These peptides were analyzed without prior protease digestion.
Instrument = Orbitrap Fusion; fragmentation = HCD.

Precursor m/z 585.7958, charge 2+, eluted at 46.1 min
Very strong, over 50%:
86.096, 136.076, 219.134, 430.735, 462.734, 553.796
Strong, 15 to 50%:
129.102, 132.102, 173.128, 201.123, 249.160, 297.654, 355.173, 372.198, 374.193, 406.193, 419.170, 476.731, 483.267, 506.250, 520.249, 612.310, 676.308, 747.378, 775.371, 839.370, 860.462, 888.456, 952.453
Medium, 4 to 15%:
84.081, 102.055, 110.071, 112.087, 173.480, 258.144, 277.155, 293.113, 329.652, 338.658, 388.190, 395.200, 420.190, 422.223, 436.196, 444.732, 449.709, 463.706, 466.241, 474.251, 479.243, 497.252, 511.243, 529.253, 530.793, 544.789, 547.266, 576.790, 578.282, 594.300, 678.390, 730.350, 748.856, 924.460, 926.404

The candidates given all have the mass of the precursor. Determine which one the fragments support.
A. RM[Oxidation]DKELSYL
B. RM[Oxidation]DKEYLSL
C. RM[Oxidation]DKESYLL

Best fit: B
The b and y ions that match come to 7 for A, 11 for B and 8 for C.

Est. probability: 99%
Peak assignments: 84.081 -> Imm-K-NH3; 86.096 -> Imm-L/I; 102.055 -> Imm-E; 112.087 -> Imm-R-NH3; 132.102 -> y1; 136.076 -> Imm-Y; 201.123 -> y2-H2O; 219.134 -> y2; 329.652 -> b5-H2O(2+); 338.658 -> b5(2+); 355.173 -> b3-CH4SO; 419.170 -> b3; 420.190 -> b6(2+); 476.731 -> b7(2+); 483.267 -> b4-CH4SO; 511.243 -> b8-H2O(2+); 520.249 -> b8(2+); 529.253 -> b4-H2O; 547.266 -> b4; 553.796 -> parent-CH4SO(2+); 576.790 -> parent-H2O(2+); 612.310 -> b5-CH4SO; 676.308 -> b5; 775.371 -> b6-CH4SO; 839.370 -> b6; 888.456 -> b7-CH4SO; 924.460 -> a7; 952.453 -> b7